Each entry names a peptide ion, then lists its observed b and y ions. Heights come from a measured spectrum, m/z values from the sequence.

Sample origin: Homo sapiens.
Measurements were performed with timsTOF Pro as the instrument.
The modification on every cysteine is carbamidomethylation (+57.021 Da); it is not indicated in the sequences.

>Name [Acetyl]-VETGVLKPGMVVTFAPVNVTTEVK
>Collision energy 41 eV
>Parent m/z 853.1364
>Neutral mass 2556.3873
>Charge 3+
Mass, INTENSITY, assignment
246.181, 38, y2
271.129, 57, b2
372.177, 42, b3
429.198, 82, b4
462.263, 51, b9++
476.271, 38, y4
493.779, 94, y9++
527.784, 16, b10++
528.266, 65, b5
529.298, 58, y10++
577.318, 100, b11++
577.319, 55, y5
626.852, 20, b12++
641.350, 63, b6
676.388, 33, y6
677.376, 48, b13++
769.445, 30, b7
790.430, 67, y7
889.499, 35, y8
894.982, 60, y17++
923.520, 15, b9
986.552, 96, y9
1015.571, 50, y19++
1054.560, 43, b10
1057.589, 33, y10
1093.616, 40, y21++
1144.140, 36, y22++
1153.629, 36, b11
1204.657, 21, y11
1208.661, 24, y23++
1252.697, 31, b12
1305.705, 32, y12
1353.745, 58, b13
1500.813, 15, b14
$$$$

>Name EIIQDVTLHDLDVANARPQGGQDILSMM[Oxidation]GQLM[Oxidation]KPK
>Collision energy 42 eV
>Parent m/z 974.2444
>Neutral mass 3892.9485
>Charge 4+
Mass, INTENSITY, assignment
243.134, 55, b2
244.166, 65, y2
356.218, 41, b3
372.261, 47, y3
482.751, 100, y8++
484.277, 31, b4
519.296, 64, y4
548.272, 89, y9++
599.304, 22, b5
632.380, 56, y5
648.330, 46, y11++
696.854, 29, b12++
698.372, 48, b6
746.388, 68, b13++
799.420, 9, b7
817.460, 42, y7
838.928, 68, b15++
854.925, 50, y15++
952.497, 9, b17++
964.495, 68, y8
995.992, 25, y18++
1049.563, 23, b9
1093.564, 30, b20++
1095.536, 50, y9
1182.568, 37, y10
1186.104, 49, b22++
1202.101, 66, y22++
1243.617, 52, b23++
1300.159, 21, b24++
1356.701, 42, b25++
1365.690, 81, y25++
1392.701, 43, b12
$$$$

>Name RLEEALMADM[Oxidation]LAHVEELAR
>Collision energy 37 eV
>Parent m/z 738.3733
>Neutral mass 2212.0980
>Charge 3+
Mass, INTENSITY, assignment
359.240, 52, y3
399.235, 31, b3
427.230, 76, y7++
462.749, 83, y8++
488.283, 38, y4
515.255, 100, b9++
519.291, 34, y9++
528.278, 25, b4
588.773, 33, b10++
592.808, 19, y10++
599.315, 37, b5
617.325, 66, y5
645.315, 41, b11++
685.840, 49, y12++
712.399, 20, b6
716.394, 85, y6
749.363, 35, b13++
843.421, 20, y15++
843.439, 17, b7
853.453, 51, y7
863.419, 32, b15++
914.476, 35, b8
924.490, 60, y8
1020.000, 35, b18++
1029.006, 24, y18++
1029.503, 35, b9
1037.574, 39, y9
1176.539, 9, b10
1360.660, 23, b12
$$$$